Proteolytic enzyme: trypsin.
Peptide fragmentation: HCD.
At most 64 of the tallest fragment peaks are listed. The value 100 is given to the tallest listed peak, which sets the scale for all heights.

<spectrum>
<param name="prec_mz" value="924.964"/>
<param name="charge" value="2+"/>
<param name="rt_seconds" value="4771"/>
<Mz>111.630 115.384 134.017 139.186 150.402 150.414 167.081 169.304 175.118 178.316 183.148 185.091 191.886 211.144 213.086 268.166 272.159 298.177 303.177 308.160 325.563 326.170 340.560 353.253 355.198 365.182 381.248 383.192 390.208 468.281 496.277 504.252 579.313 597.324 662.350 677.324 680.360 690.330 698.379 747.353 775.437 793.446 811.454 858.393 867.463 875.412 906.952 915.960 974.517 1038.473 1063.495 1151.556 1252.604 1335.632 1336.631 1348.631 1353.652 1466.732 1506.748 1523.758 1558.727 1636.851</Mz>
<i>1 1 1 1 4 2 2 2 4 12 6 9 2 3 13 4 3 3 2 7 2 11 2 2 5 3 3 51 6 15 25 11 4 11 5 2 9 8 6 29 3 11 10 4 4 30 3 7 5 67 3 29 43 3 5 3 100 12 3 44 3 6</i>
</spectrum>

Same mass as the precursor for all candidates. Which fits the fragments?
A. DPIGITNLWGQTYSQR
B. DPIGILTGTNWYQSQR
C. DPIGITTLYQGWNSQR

Best fit: C

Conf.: 99%
Explained peaks: {"y1 +R": 175.118, "y2 +Q": 303.177, "y3 +S": 390.208, "y4 +N": 504.252, "y5 +W": 690.330, "y6 +G": 747.353, "y7 +Q": 875.412, "y8 +Y": 1038.473, "y9 +L": 1151.556, "y10 +T": 1252.604, "y11 +T": 1353.652, "y11^2": 677.324, "y12 +I": 1466.732, "y13 +G": 1523.758, "y14 +I": 1636.851, "b2 +DP": 213.086, "b3 +I": 326.170, "b4 +G": 383.192, "b5 +I": 496.277, "b6 +T": 597.324, "b7 +T": 698.379, "b8 +L": 811.454, "b9 +Y": 974.517, "y7-17": 858.393, "y11-18": 1335.632, "y11-17": 1336.631, "y13-17": 1506.748, "b3-18": 308.160, "b4-18": 365.182, "b6-18": 579.313, "b7-18": 680.360, "b8-18": 793.446, "a2": 185.091, "a3": 298.177, "a4": 355.198, "a5": 468.281, "prec-18^2": 915.960, "int(PI-28)": 183.148, "int(PI)": 211.144, "int(PIG)": 268.166, "int(GIT)": 272.159, "int(PIGI)": 381.248}